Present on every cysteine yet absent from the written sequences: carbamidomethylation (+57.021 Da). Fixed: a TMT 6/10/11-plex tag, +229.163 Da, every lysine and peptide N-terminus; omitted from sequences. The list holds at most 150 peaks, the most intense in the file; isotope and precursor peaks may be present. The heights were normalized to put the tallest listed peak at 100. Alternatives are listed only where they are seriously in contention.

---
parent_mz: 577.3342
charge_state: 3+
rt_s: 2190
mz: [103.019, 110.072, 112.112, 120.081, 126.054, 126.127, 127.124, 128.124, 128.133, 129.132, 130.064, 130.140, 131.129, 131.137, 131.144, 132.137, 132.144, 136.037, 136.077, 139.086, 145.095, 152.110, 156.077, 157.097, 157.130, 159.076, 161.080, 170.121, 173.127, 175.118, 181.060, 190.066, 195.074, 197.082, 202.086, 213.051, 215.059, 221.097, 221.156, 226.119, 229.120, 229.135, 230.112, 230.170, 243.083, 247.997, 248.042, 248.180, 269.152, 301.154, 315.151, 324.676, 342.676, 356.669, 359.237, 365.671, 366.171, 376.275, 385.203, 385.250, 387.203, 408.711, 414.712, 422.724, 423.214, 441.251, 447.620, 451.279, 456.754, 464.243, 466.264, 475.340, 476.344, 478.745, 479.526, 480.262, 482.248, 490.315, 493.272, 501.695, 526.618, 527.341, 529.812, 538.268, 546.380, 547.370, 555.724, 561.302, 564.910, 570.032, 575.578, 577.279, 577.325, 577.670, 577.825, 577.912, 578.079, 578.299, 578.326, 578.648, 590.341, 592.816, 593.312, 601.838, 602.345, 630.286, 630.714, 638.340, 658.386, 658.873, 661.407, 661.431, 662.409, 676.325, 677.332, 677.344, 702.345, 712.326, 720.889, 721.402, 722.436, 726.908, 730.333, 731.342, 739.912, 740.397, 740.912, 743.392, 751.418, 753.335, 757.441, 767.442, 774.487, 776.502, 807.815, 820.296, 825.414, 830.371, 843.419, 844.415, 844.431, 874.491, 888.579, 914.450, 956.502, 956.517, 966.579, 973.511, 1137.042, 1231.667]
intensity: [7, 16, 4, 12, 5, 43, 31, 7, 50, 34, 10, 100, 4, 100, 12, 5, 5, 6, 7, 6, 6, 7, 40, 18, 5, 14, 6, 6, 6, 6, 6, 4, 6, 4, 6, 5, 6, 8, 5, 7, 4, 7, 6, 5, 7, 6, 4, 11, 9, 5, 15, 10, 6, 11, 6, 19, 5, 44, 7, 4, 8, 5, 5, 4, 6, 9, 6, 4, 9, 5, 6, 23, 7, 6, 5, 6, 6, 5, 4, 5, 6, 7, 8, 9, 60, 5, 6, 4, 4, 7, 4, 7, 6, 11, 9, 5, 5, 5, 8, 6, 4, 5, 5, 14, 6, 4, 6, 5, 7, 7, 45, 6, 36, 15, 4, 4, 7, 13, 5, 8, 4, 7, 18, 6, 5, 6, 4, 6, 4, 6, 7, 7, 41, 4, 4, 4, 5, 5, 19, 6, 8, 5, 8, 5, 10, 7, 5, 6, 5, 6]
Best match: HDM[+15.9949]TLLLDAVK 0.99
Calculated mass: 1728.9850 Da
Intensity explained: 51%
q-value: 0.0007
Fragment annotation: imm(H) at 110.07, reporter ion at 126.13, reporter ion at 127.12, reporter ion at 128.12, reporter ion at 128.13, reporter ion at 129.13, reporter ion at 130.14, reporter ion at 131.14, reporter ion at 131.14, cleaved tag at 230.17, b3²⁺ at 315.15, b4-H2O²⁺ at 356.67, b4²⁺ at 365.67, b4²⁺ M+1 at 366.17, y1 at 376.28, b2-H2O at 464.24, y2 at 475.34, y2 M+1 at 476.34, b6²⁺ at 478.75, b2 at 482.25, y3 at 546.38, b8²⁺ at 592.82, y4 at 661.41, y4 M+1 at 662.41, a4 at 702.35, b4-H2O at 712.33, b4 at 730.33, b4 M+1 at 731.34, y5 at 774.49, b5-H2O at 825.41, b5 at 843.42, b6 at 956.50

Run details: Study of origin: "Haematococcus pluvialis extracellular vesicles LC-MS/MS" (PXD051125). Sample conditions: organism: Haematococcus pluvialis; material: extracellular vesicles from culture medium; treatment: high light (350 µmol/m2/s) and sodium acetate (45 mM) stress; extract: exosome protein extraction kit, tryptic peptides; method: TMT labelling, HPLC fractionation, LC-MS/MS. Enzyme: trypsin.